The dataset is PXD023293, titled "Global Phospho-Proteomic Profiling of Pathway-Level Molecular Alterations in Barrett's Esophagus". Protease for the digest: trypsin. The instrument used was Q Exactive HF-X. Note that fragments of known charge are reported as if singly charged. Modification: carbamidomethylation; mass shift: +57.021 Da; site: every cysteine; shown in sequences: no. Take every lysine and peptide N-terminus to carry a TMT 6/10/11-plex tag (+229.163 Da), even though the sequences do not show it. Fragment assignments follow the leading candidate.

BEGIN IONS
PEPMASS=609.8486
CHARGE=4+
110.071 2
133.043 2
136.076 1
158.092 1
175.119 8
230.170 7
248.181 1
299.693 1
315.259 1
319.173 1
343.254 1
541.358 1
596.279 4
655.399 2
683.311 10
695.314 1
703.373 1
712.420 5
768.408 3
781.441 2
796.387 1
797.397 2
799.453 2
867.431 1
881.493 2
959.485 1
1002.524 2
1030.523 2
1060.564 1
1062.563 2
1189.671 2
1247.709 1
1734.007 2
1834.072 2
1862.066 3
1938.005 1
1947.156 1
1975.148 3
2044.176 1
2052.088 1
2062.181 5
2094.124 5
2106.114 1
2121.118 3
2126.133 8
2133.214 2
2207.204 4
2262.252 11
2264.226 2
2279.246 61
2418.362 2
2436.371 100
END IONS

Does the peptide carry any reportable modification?
No, none to report.

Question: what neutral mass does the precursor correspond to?
The value is 2435.365 Da, the product of (m/z − 1.00728) and 4.

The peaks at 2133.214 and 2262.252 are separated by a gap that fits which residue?
Subtraction gives 129.038, which matches the residue mass of glutamate (E) (129.043).

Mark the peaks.
175.12 (y1), 703.37 (y6), 1189.67 (y8), 2094.12 (y14), 343.25 (b1), 1247.71 (b7), 1734.01 (b9), 1862.07 (b10), 1975.15 (b11), 2062.18 (b12), 2133.21 (b13), 2262.25 (b14), 158.09 (y1-NH3), 2044.18 (b12-H2O), 315.26 (a1), 1834.07 (a10), 1947.16 (a11), 2436.37 (precursor), 230.17 (cleaved tag)

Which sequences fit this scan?
ISAMKEEKEQLSAER - 99%

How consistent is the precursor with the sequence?
By calculation the m/z is 609.8488, which means an error of -0.4 ppm.

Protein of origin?
Structural maintenance of chromosomes protein 3 (SMC3, Q9UQE7), residues 281 to 295.

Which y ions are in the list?
y1, y6, y8 and y14.

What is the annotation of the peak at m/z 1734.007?
Peak at m/z 1734.007, assigned b9: the first 9 residues (ISAMKEEKE), charge 1+.